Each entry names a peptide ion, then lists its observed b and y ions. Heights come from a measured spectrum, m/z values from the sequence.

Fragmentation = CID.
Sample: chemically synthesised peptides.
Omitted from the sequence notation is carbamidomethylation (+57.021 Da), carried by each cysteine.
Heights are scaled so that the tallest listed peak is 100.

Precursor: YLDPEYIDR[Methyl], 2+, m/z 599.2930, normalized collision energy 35
189.135 2 y1
277.155 27 b2
304.162 3 y2
392.182 52 b3
403.706 8 y6(2+)
417.246 6 y3
461.219 32 y7(2+)
580.309 5 y4
618.277 2 b5
709.352 3 y5
781.340 4 b6
806.404 100 y6
894.424 4 b7
921.431 97 y7
1009.451 2 b8
1034.515 2 y8

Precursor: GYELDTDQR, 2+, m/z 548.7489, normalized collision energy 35
175.119 3 y1
221.092 40 b2
303.178 21 y2
317.643 1 y5(2+)
350.135 45 b3
418.204 26 y3
438.707 26 y7(2+)
463.219 39 b4
519.252 37 y4
520.238 11 y8(2+)
578.246 18 b5
634.279 100 y5
679.293 12 b6
747.363 98 y6
794.320 13 b7
876.406 45 y7
922.379 7 b8

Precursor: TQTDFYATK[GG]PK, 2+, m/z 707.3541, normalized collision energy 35
230.114 25 b2
244.166 18 y2
331.161 6 b3
411.229 1 y6(2+)
446.188 10 b4
484.764 2 y7(2+)
486.303 45 y3
542.277 2 y8(2+)
585.775 1 b9(2+)
587.351 39 y4
593.257 23 b5
634.301 2 b10(2+)
656.830 10 y10(2+)
658.388 64 y5
756.320 12 b6
821.452 59 y6
827.357 11 b7
928.405 10 b8
968.520 40 y7
1083.547 29 y8
1170.543 35 b9
1184.595 100 y9